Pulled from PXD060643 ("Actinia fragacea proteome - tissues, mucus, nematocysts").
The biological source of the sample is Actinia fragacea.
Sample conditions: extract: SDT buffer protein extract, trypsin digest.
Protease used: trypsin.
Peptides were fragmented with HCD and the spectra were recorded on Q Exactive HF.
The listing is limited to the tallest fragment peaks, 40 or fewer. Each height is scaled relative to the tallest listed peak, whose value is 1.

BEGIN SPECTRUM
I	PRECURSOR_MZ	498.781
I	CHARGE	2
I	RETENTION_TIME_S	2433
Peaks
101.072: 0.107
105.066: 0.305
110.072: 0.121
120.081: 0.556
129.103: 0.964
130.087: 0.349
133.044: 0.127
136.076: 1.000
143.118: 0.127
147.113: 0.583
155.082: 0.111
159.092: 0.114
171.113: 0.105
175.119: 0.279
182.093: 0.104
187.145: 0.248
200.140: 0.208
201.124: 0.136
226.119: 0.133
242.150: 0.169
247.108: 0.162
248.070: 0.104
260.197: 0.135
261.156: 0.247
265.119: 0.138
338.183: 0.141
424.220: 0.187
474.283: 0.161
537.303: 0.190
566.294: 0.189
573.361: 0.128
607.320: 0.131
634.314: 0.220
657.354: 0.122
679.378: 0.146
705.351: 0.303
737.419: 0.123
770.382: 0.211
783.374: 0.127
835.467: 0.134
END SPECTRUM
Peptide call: QAFLLYNK
Est. probability: 98%
Modifications: none | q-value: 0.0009 | Neutral mass: 995.547 Da | Residues whose order the peaks leave open: Q1-L4
Ion assignments: 101.072 [a1]; 120.081 [immonium F]; 129.103 [y1-H2O]; 130.087 [y1-NH3]; 136.076 [immonium Y]; 147.113 [y1]; 182.093 [b2-H2O]; 261.156 [y2]; 424.220 [y3]; 537.303 [y4]